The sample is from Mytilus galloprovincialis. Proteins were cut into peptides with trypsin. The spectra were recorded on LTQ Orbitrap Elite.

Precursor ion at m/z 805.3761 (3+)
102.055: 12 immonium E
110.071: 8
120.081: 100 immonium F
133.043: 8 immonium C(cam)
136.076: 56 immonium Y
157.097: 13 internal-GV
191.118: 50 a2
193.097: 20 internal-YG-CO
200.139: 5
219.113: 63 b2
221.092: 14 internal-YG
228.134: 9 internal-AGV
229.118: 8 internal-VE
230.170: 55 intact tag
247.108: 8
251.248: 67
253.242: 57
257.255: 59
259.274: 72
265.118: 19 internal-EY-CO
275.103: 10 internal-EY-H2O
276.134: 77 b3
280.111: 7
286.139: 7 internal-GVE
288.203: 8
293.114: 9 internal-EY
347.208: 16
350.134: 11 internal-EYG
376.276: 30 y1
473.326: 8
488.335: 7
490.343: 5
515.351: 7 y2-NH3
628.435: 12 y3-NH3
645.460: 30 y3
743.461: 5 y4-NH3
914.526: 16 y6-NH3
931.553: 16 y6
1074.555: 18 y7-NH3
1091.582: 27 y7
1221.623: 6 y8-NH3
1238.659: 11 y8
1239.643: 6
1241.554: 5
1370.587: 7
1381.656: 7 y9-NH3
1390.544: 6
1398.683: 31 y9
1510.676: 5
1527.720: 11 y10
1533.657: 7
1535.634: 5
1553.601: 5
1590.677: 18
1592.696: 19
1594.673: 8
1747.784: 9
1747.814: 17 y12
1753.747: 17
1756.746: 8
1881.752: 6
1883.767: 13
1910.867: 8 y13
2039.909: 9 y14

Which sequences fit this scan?
FAGVEYGYEC[Carbamidomethyl]FC[Carbamidomethyl]GNDLRK[TMT6plex]
Estimated probability: 99%
Other possibilities: none in contention